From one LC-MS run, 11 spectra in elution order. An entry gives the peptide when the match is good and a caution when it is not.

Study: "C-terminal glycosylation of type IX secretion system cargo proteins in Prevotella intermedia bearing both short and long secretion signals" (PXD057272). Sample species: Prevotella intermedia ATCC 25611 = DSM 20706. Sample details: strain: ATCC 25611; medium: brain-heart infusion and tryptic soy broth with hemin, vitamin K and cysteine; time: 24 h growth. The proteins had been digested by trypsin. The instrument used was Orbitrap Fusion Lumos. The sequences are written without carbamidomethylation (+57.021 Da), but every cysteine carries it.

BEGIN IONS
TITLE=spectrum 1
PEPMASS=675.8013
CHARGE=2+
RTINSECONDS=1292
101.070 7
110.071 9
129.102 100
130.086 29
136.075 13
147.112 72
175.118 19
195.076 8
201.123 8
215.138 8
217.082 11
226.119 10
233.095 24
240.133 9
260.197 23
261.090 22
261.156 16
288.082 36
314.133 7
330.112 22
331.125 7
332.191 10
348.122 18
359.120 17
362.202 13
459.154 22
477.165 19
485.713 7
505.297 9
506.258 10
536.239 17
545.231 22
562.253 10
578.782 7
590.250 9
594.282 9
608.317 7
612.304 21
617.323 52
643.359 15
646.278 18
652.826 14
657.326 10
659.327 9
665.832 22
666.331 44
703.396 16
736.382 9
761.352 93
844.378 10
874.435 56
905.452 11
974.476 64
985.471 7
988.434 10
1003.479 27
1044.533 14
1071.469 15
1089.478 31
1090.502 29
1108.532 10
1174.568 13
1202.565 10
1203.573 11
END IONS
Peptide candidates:
1. M(ox)P(ox)SELSGGEQQR | 0.90
Peak identities: 175.118 -> y1, 761.352 -> y7, 874.435 -> y8, 1003.479 -> y9, 1090.502 -> y10, 261.090 -> b2, 348.122 -> b3, 477.165 -> b4, 590.250 -> b5, 985.471 -> y9-H2O, 330.112 -> b3-H2O, 459.154 -> b4-H2O, 233.095 -> a2, 562.253 -> a5, 331.125 -> internal-SGGE, 101.070 -> Q immonium

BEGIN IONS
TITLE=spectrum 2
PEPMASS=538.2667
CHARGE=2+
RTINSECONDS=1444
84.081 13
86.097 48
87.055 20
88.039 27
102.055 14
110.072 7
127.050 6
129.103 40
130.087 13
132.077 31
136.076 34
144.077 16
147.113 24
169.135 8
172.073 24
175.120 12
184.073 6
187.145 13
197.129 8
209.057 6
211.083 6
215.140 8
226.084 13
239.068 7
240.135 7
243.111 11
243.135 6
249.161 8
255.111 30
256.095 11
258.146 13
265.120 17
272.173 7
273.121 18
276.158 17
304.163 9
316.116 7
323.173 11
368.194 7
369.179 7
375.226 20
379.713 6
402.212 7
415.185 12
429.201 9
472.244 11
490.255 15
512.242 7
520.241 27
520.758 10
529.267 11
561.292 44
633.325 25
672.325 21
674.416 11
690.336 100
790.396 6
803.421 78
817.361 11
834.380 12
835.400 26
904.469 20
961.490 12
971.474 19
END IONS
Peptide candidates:
1. NGTIEADVEK | 0.99
Peak identities: 147.113 -> y1, 276.158 -> y2, 375.226 -> y3, 490.255 -> y4, 561.292 -> y5, 690.336 -> y6, 803.421 -> y7, 402.212 -> y7++, 904.469 -> y8, 961.490 -> y9, 172.073 -> b2, 273.121 -> b3, 129.103 -> y1-H2O, 130.087 -> y1-NH3, 258.146 -> y2-H2O, 472.244 -> y4-H2O, 672.325 -> y6-H2O, 255.111 -> b3-H2O, 256.095 -> b3-NH3, 368.194 -> b4-H2O, 369.179 -> b4-NH3, 87.055 -> a1, 144.077 -> a2, 529.267 -> p-H2O++, 187.145 -> internal-TI-CO, 197.129 -> internal-TI-H2O, 215.140 -> internal-TI, 243.135 -> internal-IE, 316.116 -> internal-EAD, 415.185 -> internal-EADV, 429.201 -> internal-IEAD, 84.081 -> K-NH3 immonium, 86.097 -> L/I immonium, 88.039 -> D immonium, 102.055 -> E immonium

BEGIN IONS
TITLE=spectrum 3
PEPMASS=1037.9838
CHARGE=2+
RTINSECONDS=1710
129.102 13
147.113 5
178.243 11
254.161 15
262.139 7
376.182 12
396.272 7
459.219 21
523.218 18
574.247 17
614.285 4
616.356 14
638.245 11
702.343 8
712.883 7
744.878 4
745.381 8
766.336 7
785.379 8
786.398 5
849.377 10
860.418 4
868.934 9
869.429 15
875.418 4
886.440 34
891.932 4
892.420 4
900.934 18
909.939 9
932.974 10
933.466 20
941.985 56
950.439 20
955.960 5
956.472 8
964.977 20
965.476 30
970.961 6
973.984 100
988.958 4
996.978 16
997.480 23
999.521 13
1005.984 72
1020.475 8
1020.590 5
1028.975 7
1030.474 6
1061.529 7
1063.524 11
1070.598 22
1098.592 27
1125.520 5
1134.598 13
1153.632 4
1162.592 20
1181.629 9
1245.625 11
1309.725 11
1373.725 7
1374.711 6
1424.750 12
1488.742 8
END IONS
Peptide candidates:
1. RPGLM(ox)YTDLVMKDM(diox)NDK | 0.20
2. RPGLM(ox)YTDLVM(diox)KDMNDK | 0.20
3. something unlisted | 0.60
These differ only in where the modification sits.
Peak identities (best match): 147.113 -> y1, 262.139 -> y2, 376.182 -> y3, 1125.520 -> y9, 254.161 -> b2, 950.439 -> b8, 1063.524 -> b9, 1162.592 -> b10, 129.102 -> y1-H2O, 886.440 -> b8-CH4SO, 999.521 -> b9-CH4SO, 1098.592 -> b10-CH4SO, 1134.598 -> a10, 1005.984 -> p-CH4SO++, 1028.975 -> p-H2O++

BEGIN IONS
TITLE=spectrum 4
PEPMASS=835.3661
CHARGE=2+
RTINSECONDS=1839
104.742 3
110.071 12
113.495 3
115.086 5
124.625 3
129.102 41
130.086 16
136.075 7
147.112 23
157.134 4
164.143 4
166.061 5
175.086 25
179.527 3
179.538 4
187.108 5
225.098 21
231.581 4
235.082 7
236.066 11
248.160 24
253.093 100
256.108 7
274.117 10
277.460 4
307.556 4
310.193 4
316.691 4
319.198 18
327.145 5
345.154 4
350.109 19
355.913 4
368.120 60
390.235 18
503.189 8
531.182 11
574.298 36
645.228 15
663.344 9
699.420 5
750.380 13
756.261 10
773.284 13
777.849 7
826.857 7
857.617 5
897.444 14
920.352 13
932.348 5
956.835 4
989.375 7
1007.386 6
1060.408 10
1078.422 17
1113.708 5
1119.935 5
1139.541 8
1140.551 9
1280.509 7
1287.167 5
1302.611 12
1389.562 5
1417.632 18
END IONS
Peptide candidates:
1. DHDYNQFSAW(ox)AATK | 0.90
Peak identities: 147.112 -> y1, 248.160 -> y2, 319.198 -> y3, 390.235 -> y4, 663.344 -> y6, 750.380 -> y7, 897.444 -> y8, 1139.541 -> y10, 1302.611 -> y11, 1417.632 -> y12, 777.849 -> y13++, 253.093 -> b2, 368.120 -> b3, 531.182 -> b4, 645.228 -> b5, 773.284 -> b6, 920.352 -> b7, 1007.386 -> b8, 1078.422 -> b9, 1280.509 -> b10, 129.102 -> y1-H2O, 130.086 -> y1-NH3, 574.298 -> y5-H2O, 235.082 -> b2-H2O, 350.109 -> b3-H2O, 756.261 -> b6-NH3, 989.375 -> b8-H2O, 1060.408 -> b9-H2O, 225.098 -> a2, 503.189 -> a4, 826.857 -> p-NH3++, 274.117 -> internal-AW(ox), 345.154 -> internal-AW(ox)A, 110.071 -> H immonium, 136.075 -> Y immonium, 1140.551 -> y10 isotope

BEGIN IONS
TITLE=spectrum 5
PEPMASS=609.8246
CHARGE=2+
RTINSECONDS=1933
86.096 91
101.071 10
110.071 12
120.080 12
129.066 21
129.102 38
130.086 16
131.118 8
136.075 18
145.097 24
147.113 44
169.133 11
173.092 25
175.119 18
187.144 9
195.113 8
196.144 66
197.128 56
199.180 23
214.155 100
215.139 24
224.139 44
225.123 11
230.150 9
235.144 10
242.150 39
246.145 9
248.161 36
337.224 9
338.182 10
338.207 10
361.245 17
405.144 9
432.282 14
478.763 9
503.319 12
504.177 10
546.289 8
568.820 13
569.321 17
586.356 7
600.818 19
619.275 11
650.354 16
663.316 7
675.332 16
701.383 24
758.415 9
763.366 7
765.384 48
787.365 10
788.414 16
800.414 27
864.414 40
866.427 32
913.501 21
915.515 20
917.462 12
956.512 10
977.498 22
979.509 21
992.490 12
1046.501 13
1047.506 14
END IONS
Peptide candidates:
1. QIIS(fo)DMAALTK | 0.85
2. something unlisted | 0.15
Peak identities: 147.113 -> y1, 248.161 -> y2, 361.245 -> y3, 432.282 -> y4, 503.319 -> y5, 864.414 -> y8, 977.498 -> y9, 242.150 -> b2, 787.365 -> b7, 129.102 -> y1-H2O, 130.086 -> y1-NH3, 230.150 -> y2-H2O, 224.139 -> b2-H2O, 225.123 -> b2-NH3, 337.224 -> b3-H2O, 338.207 -> b3-NH3, 101.071 -> a1, 214.155 -> a2, 600.818 -> p-H2O++, 187.144 -> internal-LT-CO, 197.128 -> internal-LT-H2O, 215.139 -> internal-LT, 86.096 -> L/I immonium

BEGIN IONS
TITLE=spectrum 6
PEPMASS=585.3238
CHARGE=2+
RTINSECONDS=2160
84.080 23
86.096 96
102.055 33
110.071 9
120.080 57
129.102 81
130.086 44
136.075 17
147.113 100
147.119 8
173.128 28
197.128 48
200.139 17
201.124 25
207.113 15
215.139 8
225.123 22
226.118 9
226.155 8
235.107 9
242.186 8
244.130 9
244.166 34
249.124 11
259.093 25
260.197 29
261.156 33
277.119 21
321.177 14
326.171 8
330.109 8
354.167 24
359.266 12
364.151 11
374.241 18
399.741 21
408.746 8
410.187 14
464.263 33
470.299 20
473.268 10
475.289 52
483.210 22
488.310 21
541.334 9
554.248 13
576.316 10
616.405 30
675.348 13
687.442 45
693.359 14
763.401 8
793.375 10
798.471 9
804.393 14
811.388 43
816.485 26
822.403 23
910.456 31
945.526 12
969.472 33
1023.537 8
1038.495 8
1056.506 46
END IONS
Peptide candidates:
1. (pyro)-EIEEAKEVLK | 0.75
2. something unlisted | 0.25
Peak identities: 147.113 -> y1, 260.197 -> y2, 359.266 -> y3, 488.310 -> y4, 616.405 -> y5, 687.442 -> y6, 816.485 -> y7, 408.746 -> y7++, 945.526 -> y8, 473.268 -> y8++, 225.123 -> b2, 354.167 -> b3, 483.210 -> b4, 554.248 -> b5, 811.388 -> b7, 910.456 -> b8, 1023.537 -> b9, 129.102 -> y1-H2O, 130.086 -> y1-NH3, 242.186 -> y2-H2O, 470.299 -> y4-H2O, 798.471 -> y7-H2O, 399.741 -> y7-H2O++, 464.263 -> y8-H2O++, 207.113 -> b2-H2O, 793.375 -> b7-H2O, 197.128 -> a2, 326.171 -> a3, 576.316 -> p-H2O++, 200.139 -> internal-AK, 259.093 -> internal-EE, 84.080 -> K-NH3 immonium, 86.096 -> L/I immonium, 102.055 -> E immonium

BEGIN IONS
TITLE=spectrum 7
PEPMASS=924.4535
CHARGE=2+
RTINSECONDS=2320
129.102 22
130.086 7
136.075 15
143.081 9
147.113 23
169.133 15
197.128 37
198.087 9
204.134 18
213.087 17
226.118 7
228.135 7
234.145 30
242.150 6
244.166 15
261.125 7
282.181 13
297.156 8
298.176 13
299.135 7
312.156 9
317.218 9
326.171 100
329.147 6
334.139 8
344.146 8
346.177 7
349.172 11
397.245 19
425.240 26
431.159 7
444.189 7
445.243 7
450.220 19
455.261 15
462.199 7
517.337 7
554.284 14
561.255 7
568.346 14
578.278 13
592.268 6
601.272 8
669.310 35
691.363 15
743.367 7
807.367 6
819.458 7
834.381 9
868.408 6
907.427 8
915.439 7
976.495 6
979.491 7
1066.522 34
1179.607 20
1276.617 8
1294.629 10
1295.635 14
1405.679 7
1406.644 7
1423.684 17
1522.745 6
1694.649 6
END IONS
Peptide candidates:
1. (+26)-LGEVEDLSCKLQTDSK | 0.90
Peak identities: 147.113 -> y1, 234.145 -> y2, 349.172 -> y3, 450.220 -> y4, 578.278 -> y5, 691.363 -> y6, 819.458 -> y7, 979.491 -> y8, 1066.522 -> y9, 1179.607 -> y10, 1294.629 -> y11, 1423.684 -> y12, 1522.745 -> y13, 197.128 -> b2, 326.171 -> b3, 425.240 -> b4, 554.284 -> b5, 669.310 -> b6, 129.102 -> y1-H2O, 130.086 -> y1-NH3, 561.255 -> y5-NH3, 1276.617 -> y11-H2O, 1406.644 -> y12-NH3, 169.133 -> a2, 298.176 -> a3, 397.245 -> a4, 242.150 -> internal-LQ, 344.146 -> internal-VED, 1295.635 -> y11 isotope

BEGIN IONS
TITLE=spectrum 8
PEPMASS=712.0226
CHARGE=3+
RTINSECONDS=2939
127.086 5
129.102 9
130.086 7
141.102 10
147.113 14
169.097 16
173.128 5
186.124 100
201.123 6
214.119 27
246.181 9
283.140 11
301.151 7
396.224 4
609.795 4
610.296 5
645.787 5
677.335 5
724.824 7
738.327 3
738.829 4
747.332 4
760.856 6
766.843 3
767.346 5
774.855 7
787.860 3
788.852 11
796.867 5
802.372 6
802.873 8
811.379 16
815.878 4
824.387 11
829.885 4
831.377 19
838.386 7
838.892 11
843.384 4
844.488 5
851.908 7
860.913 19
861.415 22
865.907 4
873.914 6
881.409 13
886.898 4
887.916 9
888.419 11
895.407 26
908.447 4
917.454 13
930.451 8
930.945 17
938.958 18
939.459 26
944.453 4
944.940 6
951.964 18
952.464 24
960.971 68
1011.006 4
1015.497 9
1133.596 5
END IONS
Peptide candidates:
1. NVSIVTFVYNDSGVQQVVK with a potassium ion in place of a proton (+37.956 Da) (unlocalised) | 0.90
Peak identities: 147.113 -> y1, 246.181 -> y2, 173.128 -> y3++, 844.488 -> y8, 760.856 -> y13++, 811.379 -> y14++, 860.913 -> y15++, 917.454 -> y16++, 960.971 -> y17++, 214.119 -> b2, 301.151 -> b3, 129.102 -> y1-H2O, 130.086 -> y1-NH3, 802.372 -> y14-H2O++, 802.873 -> y14-NH3++, 851.908 -> y15-H2O++, 908.447 -> y16-H2O++, 951.964 -> y17-H2O++, 952.464 -> y17-NH3++, 283.140 -> b3-H2O, 396.224 -> b4-H2O, 186.124 -> a2, 201.123 -> internal-SI, 861.415 -> y15++ isotope

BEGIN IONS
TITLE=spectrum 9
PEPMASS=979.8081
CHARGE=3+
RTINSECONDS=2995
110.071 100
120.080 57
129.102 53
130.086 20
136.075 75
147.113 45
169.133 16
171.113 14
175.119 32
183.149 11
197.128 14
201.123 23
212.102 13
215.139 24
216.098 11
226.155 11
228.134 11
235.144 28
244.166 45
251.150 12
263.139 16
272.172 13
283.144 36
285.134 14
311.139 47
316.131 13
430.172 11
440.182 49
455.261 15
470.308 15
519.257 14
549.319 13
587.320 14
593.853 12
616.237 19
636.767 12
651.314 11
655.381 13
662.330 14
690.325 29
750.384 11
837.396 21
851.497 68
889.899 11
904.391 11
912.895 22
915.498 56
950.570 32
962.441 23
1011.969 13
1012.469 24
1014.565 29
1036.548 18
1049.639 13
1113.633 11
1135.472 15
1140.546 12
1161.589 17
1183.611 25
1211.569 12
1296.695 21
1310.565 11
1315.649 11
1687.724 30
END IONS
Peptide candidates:
1. YFEIHFTAEGDFTEHVVPVSLGAM(ox)PK | 0.90
Peak identities: 147.113 -> y1, 244.166 -> y2, 519.257 -> y5, 915.498 -> y9, 1014.565 -> y10, 1113.633 -> y11, 311.139 -> b2, 440.182 -> b3, 690.325 -> b5, 837.396 -> b6, 1310.565 -> b11, 1687.724 -> b14, 912.895 -> b15++, 962.441 -> b16++, 1011.969 -> b17++, 129.102 -> y1-H2O, 130.086 -> y1-NH3, 226.155 -> y2-H2O, 455.261 -> y5-CH4SO, 655.381 -> y7-CH4SO, 851.497 -> y9-CH4SO, 950.570 -> y10-CH4SO, 1049.639 -> y11-CH4SO, 283.144 -> a2, 662.330 -> a5, 169.133 -> internal-VP-CO, 171.113 -> internal-LG, 197.128 -> internal-VP, 201.123 -> internal-SL, 251.150 -> internal-IH, 285.134 -> internal-HF, 316.131 -> internal-AM(ox)P, 110.071 -> H immonium, 120.080 -> F immonium, 136.075 -> Y immonium, 1012.469 -> b17++ isotope

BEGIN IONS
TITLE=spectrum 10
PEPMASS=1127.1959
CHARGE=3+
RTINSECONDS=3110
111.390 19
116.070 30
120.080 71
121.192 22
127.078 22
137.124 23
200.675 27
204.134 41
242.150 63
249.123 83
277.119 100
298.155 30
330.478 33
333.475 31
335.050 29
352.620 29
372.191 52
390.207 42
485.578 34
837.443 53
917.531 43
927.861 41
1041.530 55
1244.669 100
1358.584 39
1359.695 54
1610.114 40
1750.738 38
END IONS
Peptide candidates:
1. EFIQANYTGYDGDAEFLAEPTEATNKLWGK picked at isotope +1 | 0.40
2. EFIQAN(deam)YTGYDGDAEFLAEPTEATNKLWGK | 0.15
3. something unlisted | 0.45
Deamidation and a 13C precursor both add about 1 Da.
Peak identities (best match): 204.134 -> y2, 917.531 -> y8, 1244.669 -> y11, 277.119 -> b2, 390.207 -> b3, 372.191 -> b3-H2O, 249.123 -> a2, 242.150 -> internal-IQ, 120.080 -> F immonium

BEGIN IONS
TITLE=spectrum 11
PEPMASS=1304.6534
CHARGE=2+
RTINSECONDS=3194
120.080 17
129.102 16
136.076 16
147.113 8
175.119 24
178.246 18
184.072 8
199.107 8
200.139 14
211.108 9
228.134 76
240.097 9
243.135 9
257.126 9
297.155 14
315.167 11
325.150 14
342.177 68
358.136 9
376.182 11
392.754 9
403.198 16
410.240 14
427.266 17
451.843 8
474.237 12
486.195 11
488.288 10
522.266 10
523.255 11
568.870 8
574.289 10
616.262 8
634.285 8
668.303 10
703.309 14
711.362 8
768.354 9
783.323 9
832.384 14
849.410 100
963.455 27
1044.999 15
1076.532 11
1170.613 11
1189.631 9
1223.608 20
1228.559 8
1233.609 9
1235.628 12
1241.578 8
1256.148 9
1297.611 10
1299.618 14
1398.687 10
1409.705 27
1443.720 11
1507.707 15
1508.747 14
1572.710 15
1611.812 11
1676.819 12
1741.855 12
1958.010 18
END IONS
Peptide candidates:
1. QSVQQNDVTVVSVFLNPTQFNDK picked at isotope +1 | 0.80
2. QSVQQN(deam)DVTVVSVFLNPTQFNDK | 0.05
3. something unlisted | 0.15
Deamidation and a 13C precursor both add about 1 Da.
Peak identities (best match): 147.113 -> y1, 376.182 -> y3, 523.255 -> y4, 849.410 -> y7, 963.455 -> y8, 1076.532 -> y9, 1223.608 -> y10, 1409.705 -> y12, 315.167 -> b3, 129.102 -> y1-H2O, 634.285 -> y5-NH3, 832.384 -> y7-NH3, 297.155 -> b3-H2O, 668.303 -> b6-NH3, 783.323 -> b7-NH3, 1741.855 -> b16-NH3, 358.136 -> internal-QND, 474.237 -> internal-PTQF, 486.195 -> internal-QQND, 703.309 -> internal-PTQFND, 120.080 -> F immonium